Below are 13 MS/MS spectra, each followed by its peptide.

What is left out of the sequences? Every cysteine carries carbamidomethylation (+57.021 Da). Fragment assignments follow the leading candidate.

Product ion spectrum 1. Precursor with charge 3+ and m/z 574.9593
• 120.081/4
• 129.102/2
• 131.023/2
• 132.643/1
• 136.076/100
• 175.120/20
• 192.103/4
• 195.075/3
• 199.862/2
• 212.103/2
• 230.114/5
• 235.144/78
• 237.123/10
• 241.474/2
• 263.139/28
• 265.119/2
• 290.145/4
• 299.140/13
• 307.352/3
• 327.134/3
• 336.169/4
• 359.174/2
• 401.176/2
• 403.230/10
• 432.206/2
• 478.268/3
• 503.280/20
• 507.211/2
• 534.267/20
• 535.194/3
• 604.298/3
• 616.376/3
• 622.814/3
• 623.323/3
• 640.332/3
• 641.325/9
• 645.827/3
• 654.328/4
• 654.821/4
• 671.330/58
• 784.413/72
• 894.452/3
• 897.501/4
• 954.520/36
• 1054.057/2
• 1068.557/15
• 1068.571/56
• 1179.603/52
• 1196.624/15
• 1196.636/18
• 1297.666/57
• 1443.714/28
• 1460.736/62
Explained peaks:
  136.076 imm Y
  235.144 a(2)
  784.413 y(6)
  1460.736 y(12)
  671.330 y(5)
  1297.666 y(11)
  1179.603 y(10)-NH3
  954.520 y(8)
  1443.714 y(12)-NH3
  263.139 b(2)
  175.120 y(1)
  534.267 y(4)
  1068.557 y(9)
  1196.624 y(10)
  299.140 internal YY-CO
  237.123 internal YT-CO
  403.230 y(3)
  230.114 internal TQ
  290.145 y(2)
  897.501 y(7)
  336.169 y(5) 2+
  327.134 internal YY
  640.332 y(11)-H2O 2+
  401.176 internal TQNG
  212.103 internal TQ-H2O
  265.119 internal YT
Peptide call: VYYTQNGILHMLDR (0.99)
PTMs: none
Molecular formula: C77H119N21O22S
Error: +0.1 ppm
Order taken from the database: V1-Y2

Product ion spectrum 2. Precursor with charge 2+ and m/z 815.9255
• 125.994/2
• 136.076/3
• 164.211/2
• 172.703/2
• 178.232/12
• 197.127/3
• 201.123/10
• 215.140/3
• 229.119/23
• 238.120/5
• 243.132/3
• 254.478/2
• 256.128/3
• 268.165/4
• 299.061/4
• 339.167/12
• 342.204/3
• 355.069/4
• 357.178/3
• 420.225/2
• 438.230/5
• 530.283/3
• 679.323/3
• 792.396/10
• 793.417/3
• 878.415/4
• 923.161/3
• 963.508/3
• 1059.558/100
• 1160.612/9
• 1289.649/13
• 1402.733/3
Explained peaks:
  1059.558 y(10)
  229.119 b(2)
  1289.649 y(12)
  201.123 a(2)
  792.396 y(7)
  1160.612 y(11)
  238.120 internal TPG-H2O
  268.165 internal PGI
  530.283 y(10) 2+
  1402.733 y(13)
  679.323 y(6)
  243.132 internal EI
  342.204 b(3)
  256.128 internal TPG
  215.140 internal EI-CO
Peptide call: VEIETPGILNGGEFR (0.90)
PTMs: none
Molecular formula: C72H115N19O24
Error: +0.1 ppm
Order taken from the database: V1-E2, P6-I8, N10-R15

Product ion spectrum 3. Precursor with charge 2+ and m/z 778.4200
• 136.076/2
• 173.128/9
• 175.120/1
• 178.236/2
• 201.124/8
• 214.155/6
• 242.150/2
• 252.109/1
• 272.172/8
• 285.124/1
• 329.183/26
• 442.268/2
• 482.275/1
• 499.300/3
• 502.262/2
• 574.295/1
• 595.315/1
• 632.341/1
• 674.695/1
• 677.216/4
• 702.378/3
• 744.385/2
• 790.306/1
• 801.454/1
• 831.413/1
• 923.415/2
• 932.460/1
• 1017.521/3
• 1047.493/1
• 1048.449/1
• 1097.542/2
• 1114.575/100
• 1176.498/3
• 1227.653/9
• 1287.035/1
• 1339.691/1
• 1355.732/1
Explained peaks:
  1114.575 y(10)
  329.183 b(3)
  173.128 a(2)
  1227.653 y(11)
  272.172 y(2)
  201.124 b(2)
  214.155 internal QI-CO
  702.378 y(6)
  1017.521 y(9)
  242.150 internal QI
  502.262 y(4)
  1097.542 y(10)-NH3
  442.268 b(4)
  801.454 y(7)
  175.120 y(1)
Peptide call: TVQIPSEVTVTEPR (0.99)
PTMs: none
Molecular formula: C67H114N18O24
Error: +0.1 ppm
Order taken from the database: T1-V2, S6-E7, T9-V10, T11-E12

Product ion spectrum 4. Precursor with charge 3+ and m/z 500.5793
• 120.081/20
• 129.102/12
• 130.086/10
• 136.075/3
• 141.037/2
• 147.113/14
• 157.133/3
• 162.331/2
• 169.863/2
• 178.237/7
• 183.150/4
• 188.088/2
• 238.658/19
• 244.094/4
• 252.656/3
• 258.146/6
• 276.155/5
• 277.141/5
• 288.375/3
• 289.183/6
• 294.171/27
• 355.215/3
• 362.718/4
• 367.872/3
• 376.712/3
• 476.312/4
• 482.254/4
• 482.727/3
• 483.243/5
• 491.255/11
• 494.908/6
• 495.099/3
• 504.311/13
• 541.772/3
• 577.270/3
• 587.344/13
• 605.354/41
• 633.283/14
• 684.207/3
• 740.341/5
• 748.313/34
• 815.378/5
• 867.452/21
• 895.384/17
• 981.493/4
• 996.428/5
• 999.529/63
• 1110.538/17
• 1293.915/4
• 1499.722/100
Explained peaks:
  1499.722 precursor
  605.354 b(5)
  748.313 y(6)
  294.171 b(2)
  867.452 b(7)
  120.081 imm F
  895.384 y(7)
  1110.538 b(9)
  147.113 y(1)
  633.283 y(5)
  587.344 b(5)-H2O
  504.311 b(4)
  129.102 y(1)-H2O
  491.255 b(8) 2+
  130.086 y(1)-NH3
  258.146 y(2)-H2O
  494.908 precursor-NH3 3+
  277.141 b(2)-NH3
  996.428 y(8)
  276.155 y(2)
  981.493 b(8)
  244.094 internal NE
  476.312 a(4)
  252.656 b(4) 2+
  376.712 b(6) 2+
Peptide call: HRPITFDNENEK (0.99)
PTMs: none
Molecular formula: C64H98N20O22
Error: -0.3 ppm
Order taken from the database: H1-R2, P3-I4

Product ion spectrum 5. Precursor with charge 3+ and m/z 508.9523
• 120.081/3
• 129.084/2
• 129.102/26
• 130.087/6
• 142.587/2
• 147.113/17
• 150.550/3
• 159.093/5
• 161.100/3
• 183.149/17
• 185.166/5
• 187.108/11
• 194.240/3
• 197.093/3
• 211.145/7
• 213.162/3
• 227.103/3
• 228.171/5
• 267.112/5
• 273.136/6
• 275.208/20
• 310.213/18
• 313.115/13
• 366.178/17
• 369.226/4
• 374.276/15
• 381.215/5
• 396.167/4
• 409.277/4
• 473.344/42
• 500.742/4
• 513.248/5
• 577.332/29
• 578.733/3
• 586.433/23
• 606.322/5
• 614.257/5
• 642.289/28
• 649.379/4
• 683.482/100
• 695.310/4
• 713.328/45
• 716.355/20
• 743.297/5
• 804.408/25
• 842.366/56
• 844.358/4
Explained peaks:
  683.482 y(6)
  842.366 b(7)
  713.328 b(6)
  473.344 y(4)
  642.289 b(5)
  129.102 y(1)-H2O
  586.433 y(5)
  275.208 y(2)
  310.213 internal PIV
  183.149 internal PI-CO
  366.178 b(3)
  147.113 y(1)
  374.276 y(3)
  211.145 internal PI
  130.087 y(1)-NH3
  228.171 internal VK
  185.166 internal IV-CO
  513.248 b(4)
  695.310 b(6)-H2O
  227.103 internal EP
  213.162 internal IV
  120.081 imm F
Peptide call: VEHFEAEPIVVKK (0.99)
PTMs: none
Molecular formula: C71H113N17O20
Error: +0.2 ppm
Order taken from the database: V1-H3

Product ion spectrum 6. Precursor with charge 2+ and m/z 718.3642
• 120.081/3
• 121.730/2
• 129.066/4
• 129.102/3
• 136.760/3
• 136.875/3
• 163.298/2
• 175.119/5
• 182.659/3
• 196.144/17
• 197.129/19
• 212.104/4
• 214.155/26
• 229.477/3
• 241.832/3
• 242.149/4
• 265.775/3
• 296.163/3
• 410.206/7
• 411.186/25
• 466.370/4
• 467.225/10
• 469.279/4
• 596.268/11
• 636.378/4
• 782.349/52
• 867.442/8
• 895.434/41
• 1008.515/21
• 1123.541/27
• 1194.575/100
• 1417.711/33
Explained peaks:
  1194.575 y(9)
  782.349 y(5)
  895.434 y(6)
  1123.541 y(8)
  214.155 a(2)
  411.186 b(4)-NH3
  1008.515 y(7)
  596.268 y(4)
  467.225 y(3)
  410.206 b(4)-H2O
  175.119 y(1)
  636.378 b(6)-H2O
  242.149 b(2)
  296.163 b(3)-NH3
Peptide call: QIADLLWEYER (0.99)
PTMs: none
Molecular formula: C66H98N16O20
Error: -0.3 ppm
Order taken from the database: Q1-I2, Y9-E10

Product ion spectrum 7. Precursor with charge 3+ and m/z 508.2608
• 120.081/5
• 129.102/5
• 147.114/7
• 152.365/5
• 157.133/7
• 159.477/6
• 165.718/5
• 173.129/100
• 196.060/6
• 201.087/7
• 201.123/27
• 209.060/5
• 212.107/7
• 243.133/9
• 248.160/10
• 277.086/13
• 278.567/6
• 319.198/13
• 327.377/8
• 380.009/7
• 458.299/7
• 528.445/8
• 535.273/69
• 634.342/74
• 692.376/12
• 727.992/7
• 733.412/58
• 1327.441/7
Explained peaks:
  173.129 a(2)
  634.342 y(6)
  535.273 y(5)
  733.412 y(7)
  201.123 b(2)
  277.086 internal EM[+15.9949]
  319.198 y(3)
  248.160 y(2)
  243.133 internal LE
  147.114 y(1)
  201.087 internal EA
  129.102 y(1)-H2O
Peptide call: SLEALEM[+15.9949]VVSEATK (0.99)
PTMs: oxidation on M7
Molecular formula: C64H111N15O25S
Error: +0.6 ppm
Order taken from the database: S1-L2, E3-M7, S10-E11

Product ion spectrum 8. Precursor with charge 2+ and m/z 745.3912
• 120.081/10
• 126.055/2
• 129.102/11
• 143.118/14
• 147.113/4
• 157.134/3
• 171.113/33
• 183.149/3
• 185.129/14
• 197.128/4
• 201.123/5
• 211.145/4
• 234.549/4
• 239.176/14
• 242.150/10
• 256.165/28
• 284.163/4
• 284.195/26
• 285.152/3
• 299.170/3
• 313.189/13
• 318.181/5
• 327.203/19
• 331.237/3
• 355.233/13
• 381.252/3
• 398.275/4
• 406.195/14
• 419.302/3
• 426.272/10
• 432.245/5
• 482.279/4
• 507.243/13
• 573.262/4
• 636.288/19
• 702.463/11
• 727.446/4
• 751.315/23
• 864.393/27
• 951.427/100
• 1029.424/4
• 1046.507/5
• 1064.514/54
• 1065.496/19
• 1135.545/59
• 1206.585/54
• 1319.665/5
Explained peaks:
  951.427 y(9)
  1135.545 y(11)
  1064.514 y(10)
  1206.585 y(12)
  171.113 b(2)
  256.165 internal ALA
  864.393 y(8)
  284.195 b(3)
  751.315 y(7)
  636.288 y(6)
  327.203 internal ALAA
  143.118 a(2)
  185.129 internal AL
  406.195 y(4)
  507.243 y(5)
  355.233 b(4)
  129.102 y(1)-H2O
  426.272 b(5)
  1046.507 y(10)-H2O
  201.123 internal LS
  1319.665 y(13)
  147.113 y(1)
  398.275 a(5)
  157.134 internal AL-CO
Peptide call: VALAALSIDETSGDK (0.99)
PTMs: none
Molecular formula: C63H108N16O25
Error: +0.5 ppm
Order taken from the database: V1-A2, S12-D14

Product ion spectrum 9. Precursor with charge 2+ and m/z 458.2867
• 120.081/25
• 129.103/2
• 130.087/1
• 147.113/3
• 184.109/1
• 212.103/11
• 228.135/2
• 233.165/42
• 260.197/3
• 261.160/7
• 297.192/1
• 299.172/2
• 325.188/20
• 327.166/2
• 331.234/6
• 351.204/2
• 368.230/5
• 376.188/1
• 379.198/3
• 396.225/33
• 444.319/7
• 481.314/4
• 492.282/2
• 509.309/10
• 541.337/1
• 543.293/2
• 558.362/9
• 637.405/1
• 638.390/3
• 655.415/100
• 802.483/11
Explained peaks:
  655.415 y(6)
  233.165 a(2)
  396.225 internal PNLA
  120.081 imm F
  325.188 internal PNL
  212.103 internal PN
  802.483 y(7)
  509.309 internal PNLAI
  558.362 y(5)
  261.160 b(2)
  444.319 y(4)
  331.234 y(3)
  147.113 y(1)
  260.197 y(2)
  638.390 y(6)-NH3
  299.172 internal NLA
  129.103 y(1)-H2O
  228.135 internal NL
  130.087 y(1)-NH3
  541.337 y(5)-NH3
  184.109 internal PN-CO
Peptide call: IFPNLAIK (0.99)
PTMs: none
Molecular formula: C45H74N10O10
Error: -0.1 ppm
Order taken from the database: none

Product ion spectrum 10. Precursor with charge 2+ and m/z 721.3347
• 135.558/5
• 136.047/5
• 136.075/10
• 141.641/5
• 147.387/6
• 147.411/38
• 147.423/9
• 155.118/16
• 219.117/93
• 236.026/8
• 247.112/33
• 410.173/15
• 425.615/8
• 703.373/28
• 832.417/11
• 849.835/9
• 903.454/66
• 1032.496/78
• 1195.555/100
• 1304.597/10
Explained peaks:
  1195.555 y(10)
  219.117 a(2)
  1032.496 y(9)
  903.454 y(8)
  247.112 b(2)
  703.373 y(6)
  410.173 b(3)
  832.417 y(7)
  136.075 imm Y
Peptide call: M[+15.9949]VYEAEQEISAR (0.90)
PTMs: oxidation on M1
Molecular formula: C60H96N16O23S
Error: -0.4 ppm
Order taken from the database: M1-V2, Q7-R12

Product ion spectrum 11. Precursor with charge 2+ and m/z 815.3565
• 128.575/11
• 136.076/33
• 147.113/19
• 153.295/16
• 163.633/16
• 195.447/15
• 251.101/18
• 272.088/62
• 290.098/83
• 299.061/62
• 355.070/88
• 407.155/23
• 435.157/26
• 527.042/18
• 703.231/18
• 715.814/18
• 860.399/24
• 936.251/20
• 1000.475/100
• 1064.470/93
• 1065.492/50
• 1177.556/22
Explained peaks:
  1000.475 y(9)-CH4SO
  1064.470 y(9)
  290.098 b(3)
  272.088 b(3)-H2O
  136.076 imm Y
  435.157 b(4)-H2O
  1177.556 y(10)
  147.113 y(1)
  251.101 internal SY
Peptide call: SDSYIGM[+15.9949]DQQQDVK (0.90)
PTMs: oxidation on M7
Molecular formula: C66H104N18O28S
Error: -0.2 ppm
Order taken from the database: S1-S3, G6-V13

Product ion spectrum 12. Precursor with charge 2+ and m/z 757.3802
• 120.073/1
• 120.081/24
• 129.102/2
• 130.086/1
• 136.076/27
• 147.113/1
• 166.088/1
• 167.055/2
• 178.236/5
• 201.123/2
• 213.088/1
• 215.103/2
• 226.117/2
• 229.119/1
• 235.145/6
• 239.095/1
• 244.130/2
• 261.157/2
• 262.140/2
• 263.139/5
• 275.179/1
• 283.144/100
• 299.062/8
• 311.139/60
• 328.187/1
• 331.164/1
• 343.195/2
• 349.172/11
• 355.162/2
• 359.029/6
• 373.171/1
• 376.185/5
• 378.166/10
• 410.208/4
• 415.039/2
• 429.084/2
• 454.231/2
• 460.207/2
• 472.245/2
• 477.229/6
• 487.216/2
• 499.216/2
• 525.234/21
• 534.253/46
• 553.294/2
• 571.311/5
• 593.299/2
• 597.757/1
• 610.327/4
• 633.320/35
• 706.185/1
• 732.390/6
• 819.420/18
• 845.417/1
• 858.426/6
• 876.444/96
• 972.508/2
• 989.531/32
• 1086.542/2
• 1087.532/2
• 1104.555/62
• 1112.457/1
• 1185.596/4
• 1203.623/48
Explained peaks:
  283.144 a(2)
  876.444 y(9)
  1104.555 y(11)
  311.139 b(2)
  1203.623 y(12)
  534.253 y(5)
  633.320 y(6)
  989.531 y(10)
  136.076 imm Y
  120.081 imm F
  525.234 b(4)
  819.420 y(8)
  349.172 y(3)
  378.166 internal YVD
  477.229 y(4)
  235.145 internal YV-CO
  732.390 y(7)
  858.426 y(9)-H2O
  263.139 internal YV
  410.208 b(3)
  262.140 y(2)
  972.508 y(10)-NH3
  215.103 internal VD
  1087.532 y(11)-NH3
  244.130 y(2)-H2O
  201.123 internal DI-CO
  129.102 y(1)-H2O
  1086.542 y(11)-H2O
  343.195 internal GSVV
  460.207 y(4)-NH3
  373.171 internal DIGS
  229.119 internal DI
  147.113 y(1)
  328.187 internal VDI
  331.164 y(3)-H2O
  130.086 y(1)-NH3
Peptide call: FYVDIGSVVGQSDK (0.99)
PTMs: none
Molecular formula: C68H104N16O23
Error: -0.1 ppm
Order taken from the database: F1-Y2

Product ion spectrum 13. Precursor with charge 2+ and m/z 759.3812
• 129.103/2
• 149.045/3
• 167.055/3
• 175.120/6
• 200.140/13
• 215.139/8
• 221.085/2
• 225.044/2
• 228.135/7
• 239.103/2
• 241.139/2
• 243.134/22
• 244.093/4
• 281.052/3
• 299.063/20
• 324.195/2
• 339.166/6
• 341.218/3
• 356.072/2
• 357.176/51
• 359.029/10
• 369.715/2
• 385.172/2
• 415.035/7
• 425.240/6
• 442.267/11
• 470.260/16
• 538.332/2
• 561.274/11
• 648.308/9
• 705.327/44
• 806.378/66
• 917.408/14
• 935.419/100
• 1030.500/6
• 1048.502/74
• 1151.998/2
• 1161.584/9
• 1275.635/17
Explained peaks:
  935.419 y(11)
  1048.502 y(12)
  806.378 y(10)
  357.176 b(3)
  705.327 y(9)
  243.134 b(2)
  1275.635 y(14)
  470.260 b(4)
  917.408 y(11)-H2O
  200.140 internal NL-CO
  442.267 a(4)
  561.274 y(7)
  648.308 y(8)
  1161.584 y(13)
  215.139 a(2)
  228.135 internal NL
  175.120 y(1)
  339.166 b(3)-H2O
  1030.500 y(12)-H2O
  244.093 internal EN
  341.218 internal NLL
Peptide call: IENLLETGSGGGSGAR (0.99)
PTMs: none
Molecular formula: C61H104N20O25
Error: -0.2 ppm
Order taken from the database: I1-E2, G10-A15

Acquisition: Species listed for the study: Spodoptera frugiperda and Trichoplusia ni. Proteins were subjected to digestion with trypsin. The peak lists were processed by MaxQuant, which moves fragments of known charge to their 1+ m/z.